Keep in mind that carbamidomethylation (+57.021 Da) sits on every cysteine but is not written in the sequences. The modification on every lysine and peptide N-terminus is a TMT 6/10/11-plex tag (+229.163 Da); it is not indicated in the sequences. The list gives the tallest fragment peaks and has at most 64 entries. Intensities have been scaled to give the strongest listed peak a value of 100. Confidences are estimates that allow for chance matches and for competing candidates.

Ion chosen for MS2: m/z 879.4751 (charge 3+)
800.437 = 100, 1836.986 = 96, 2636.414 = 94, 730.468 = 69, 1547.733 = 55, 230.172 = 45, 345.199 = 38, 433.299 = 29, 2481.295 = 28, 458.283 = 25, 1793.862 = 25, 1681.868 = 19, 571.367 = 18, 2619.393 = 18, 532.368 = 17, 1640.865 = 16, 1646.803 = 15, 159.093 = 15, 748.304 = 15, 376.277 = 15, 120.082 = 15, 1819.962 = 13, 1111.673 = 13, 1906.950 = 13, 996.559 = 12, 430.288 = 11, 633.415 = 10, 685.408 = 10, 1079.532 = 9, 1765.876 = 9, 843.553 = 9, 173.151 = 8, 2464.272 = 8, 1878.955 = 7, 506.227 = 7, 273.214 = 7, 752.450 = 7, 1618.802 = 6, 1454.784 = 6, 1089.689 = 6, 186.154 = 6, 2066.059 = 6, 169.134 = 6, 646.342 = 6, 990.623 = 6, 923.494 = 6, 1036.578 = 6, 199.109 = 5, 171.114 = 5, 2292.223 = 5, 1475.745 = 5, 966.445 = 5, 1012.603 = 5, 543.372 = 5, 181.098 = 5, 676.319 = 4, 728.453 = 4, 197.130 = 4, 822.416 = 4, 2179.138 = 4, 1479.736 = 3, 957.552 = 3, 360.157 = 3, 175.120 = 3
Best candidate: DLINDPVWNNDVFLPTVGK plus a sodium ion in place of a proton (+21.982 Da), site not determined
Confidence: high
From protein: Malate dehydrogenase (mdh, Q0K8F5) | Measured neutral mass: 2635.403 Da
Fragment matches:
immonium F	120.082
immonium W	159.093
internal-PV-CO	169.134
internal-PT-CO	171.114
internal-PT-H2O	181.098
internal-PV	197.130
internal-PT	199.109
tag ion	230.172
b1	345.199
y1	376.277
a2	430.288
y2	433.299
b2	458.283
y3	532.368
a3	543.372
b3	571.367
y4	633.415
b4	685.408
y5	730.468
internal-PVWNND(na)	748.304
b5	800.437
y6	843.553
y7	990.623
b7	996.559
y8	1089.689
y11	1454.784
b11	1547.733
a12	1618.802
y12	1640.865
b12	1646.803
a13	1765.876
b13	1793.862
y14-NH3	1819.962
y14	1836.986
a14	1878.955
b14	1906.950
y16	2066.059
y17	2179.138
y18	2292.223
precursor	2636.414

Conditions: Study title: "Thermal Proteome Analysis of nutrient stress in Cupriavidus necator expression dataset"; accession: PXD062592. Organism of origin: Cupriavidus necator H16. The sample: strain: H16; material: cells. Digested with trypsin. Analysis was carried out on Q Exactive. Fragments with a clear isotope pattern were recalculated as singly charged ions.